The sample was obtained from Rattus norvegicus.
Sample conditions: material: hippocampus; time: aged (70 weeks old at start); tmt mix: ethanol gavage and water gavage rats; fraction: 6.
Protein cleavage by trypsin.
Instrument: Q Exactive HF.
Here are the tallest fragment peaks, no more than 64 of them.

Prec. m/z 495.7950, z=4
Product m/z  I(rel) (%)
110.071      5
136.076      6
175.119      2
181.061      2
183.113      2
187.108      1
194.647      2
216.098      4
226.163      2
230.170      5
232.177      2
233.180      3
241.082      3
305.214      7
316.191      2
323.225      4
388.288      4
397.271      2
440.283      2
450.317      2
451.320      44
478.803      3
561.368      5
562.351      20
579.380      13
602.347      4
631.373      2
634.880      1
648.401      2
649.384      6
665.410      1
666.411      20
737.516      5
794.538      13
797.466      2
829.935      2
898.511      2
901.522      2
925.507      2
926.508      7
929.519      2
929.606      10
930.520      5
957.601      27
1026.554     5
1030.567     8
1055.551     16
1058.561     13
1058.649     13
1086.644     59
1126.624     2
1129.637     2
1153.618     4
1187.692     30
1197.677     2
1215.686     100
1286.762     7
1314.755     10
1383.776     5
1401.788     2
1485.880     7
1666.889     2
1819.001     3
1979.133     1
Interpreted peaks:
  136.076 Imm-Y
  187.108 int(VS)
  216.098 int(SQ)
  226.163 y1++
  305.214 intact tag
  451.320 y1+
  561.368 y2-H2O+
  562.351 y2-NH3+
  579.380 y2+
  648.401 y3-H2O+
  649.384 y3-NH3+
  666.411 y3+
  737.516 b1+
  794.538 b2+
  929.606 a3+
  957.601 b3+
  1058.649 a4+
  1086.644 b4+
  1187.692 a5+
  1197.677 b5-H2O+
  1215.686 b5+
  1286.762 a6+
  1314.755 b6+
  1383.776 b7-H2O+
  1401.788 b7+
Putative peptide: [+304.2071]-K[+304.2071]GYEEVSQK[+304.2071]
Estimated probability: 99%
Also possible: none
Modifications: a TMTpro tag on the N-terminus, a TMTpro tag on K1 and a TMTpro tag on K9
Chemical formula: C70[13C]21H149N15[15N]6O26
Precursor error: -0.0 ppm
Intensity explained: 75%
Bonds covered: 8 of 8
Source protein: ubiquitinyl hydrolase 1 (Otulin, B0BMY6)
Location: 109-117
Taxon: Rattus norvegicus
Measured neutral mass: 1979.151 Da